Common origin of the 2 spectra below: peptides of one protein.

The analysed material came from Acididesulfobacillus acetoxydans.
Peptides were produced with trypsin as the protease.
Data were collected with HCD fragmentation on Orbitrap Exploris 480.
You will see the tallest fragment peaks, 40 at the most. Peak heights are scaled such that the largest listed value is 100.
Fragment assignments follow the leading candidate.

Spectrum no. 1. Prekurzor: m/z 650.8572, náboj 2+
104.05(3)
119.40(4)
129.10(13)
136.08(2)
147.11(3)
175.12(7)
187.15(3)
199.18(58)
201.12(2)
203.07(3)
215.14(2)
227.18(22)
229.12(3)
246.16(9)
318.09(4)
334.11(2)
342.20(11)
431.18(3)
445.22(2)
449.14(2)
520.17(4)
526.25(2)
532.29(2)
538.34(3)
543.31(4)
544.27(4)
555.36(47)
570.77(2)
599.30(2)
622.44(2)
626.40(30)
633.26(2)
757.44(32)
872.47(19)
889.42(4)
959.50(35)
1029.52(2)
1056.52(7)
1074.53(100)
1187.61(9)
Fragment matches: {"175.12": "y1 +R", "246.16": "y2 +A", "555.36": "y5 +PLV", "626.40": "y6 +A", "757.44": "y7 +M", "872.47": "y8 +D", "959.50": "y9 +S", "1074.53": "y10 +D", "1187.61": "y11 +L", "227.18": "b2 +LL", "342.20": "b3 +D", "544.27": "b5 +SD", "538.34": "y5-NH3", "1056.52": "y10-H2O", "526.25": "b5-H2O", "199.18": "a2", "201.12": "internal LD-CO", "203.07": "internal DS", "229.12": "internal LD", "318.09": "internal DSD", "334.11": "internal SDM", "431.18": "internal LDSD", "449.14": "internal DSDM", "104.05": "imm. M"}
Sequence: LLDSDMAPLVAR (confident)

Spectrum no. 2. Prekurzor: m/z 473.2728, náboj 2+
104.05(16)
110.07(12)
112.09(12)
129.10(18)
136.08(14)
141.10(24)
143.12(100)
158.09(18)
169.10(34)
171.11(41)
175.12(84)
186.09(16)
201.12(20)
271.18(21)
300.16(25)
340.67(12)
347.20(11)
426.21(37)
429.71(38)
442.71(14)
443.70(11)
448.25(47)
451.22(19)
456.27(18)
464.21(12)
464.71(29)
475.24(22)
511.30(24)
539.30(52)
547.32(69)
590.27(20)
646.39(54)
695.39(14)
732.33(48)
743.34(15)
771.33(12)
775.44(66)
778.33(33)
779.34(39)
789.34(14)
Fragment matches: {"175.12": "y1 +R", "347.20": "y3 +AT", "448.25": "y4 +T", "547.32": "y5 +V", "646.39": "y6 +V", "775.44": "y7 +E", "171.11": "b2 +GI", "300.16": "b3 +E", "158.09": "y1-NH3", "143.12": "a2", "201.12": "internal VT", "112.09": "imm. R-NH3"}
Sequence: GIEVVTATR (confident)
Likely also present: RPDGIVGMDYHR, 3+, precursor 472.57. Ions: b4 426.21, y3 475.24, b5 539.30, y4 590.27, b7 695.39, y6 778.33

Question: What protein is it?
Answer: Coenzyme A disulfide reductase (DEACI_2851, A0A8S0W420).

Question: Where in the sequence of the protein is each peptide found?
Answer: GIEVVTATR (77-85), LLDSDMAPLVAR (195-206).

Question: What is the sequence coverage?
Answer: Sequence coverage is 4% (21 of 559 residues).